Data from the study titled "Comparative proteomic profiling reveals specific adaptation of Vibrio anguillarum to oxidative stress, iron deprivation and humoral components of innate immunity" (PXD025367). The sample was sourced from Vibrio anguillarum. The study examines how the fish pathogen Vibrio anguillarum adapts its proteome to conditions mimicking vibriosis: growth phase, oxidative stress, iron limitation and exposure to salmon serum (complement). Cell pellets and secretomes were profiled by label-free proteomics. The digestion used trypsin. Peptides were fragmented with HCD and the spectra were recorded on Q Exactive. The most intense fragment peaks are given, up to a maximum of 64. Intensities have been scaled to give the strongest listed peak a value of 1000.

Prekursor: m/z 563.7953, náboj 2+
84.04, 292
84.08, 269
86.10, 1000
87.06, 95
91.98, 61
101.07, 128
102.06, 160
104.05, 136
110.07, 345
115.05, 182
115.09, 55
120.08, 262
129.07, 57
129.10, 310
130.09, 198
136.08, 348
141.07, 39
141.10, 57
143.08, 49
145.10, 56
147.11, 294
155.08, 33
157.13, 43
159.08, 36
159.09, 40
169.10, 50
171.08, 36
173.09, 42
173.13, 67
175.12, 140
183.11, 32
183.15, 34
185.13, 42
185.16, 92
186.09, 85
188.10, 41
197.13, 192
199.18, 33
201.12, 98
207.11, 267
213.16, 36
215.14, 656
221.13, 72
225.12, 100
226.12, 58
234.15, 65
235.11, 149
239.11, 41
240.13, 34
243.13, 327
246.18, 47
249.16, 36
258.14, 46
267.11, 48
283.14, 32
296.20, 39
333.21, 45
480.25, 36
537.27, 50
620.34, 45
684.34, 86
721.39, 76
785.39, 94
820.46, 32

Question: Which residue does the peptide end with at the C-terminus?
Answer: Lysine [K].

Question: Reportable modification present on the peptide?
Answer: Yes, namely oxidation on M8.

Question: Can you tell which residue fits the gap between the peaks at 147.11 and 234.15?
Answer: The spacing of 87.04 matches serine (S), whose residue mass is 87.03.

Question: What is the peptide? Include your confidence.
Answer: AYIELGVM[+15.9949]SK, confident, 98%

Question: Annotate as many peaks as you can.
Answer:
84.04: immonium E-H2O
84.08: immonium K-NH3
86.10: immonium L/I
102.06: immonium E
104.05: immonium M
129.10: y1-H2O
130.09: y1-NH3
136.08: immonium Y
147.11: y1
207.11: a2
234.15: y2
235.11: b2
480.25: y4
537.27: y5

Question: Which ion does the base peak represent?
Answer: The identity of the m/z 86.10 peak is immonium L/I: the immonium ion of leucine or isoleucine.

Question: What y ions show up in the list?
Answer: y1, y2, y4 and y5.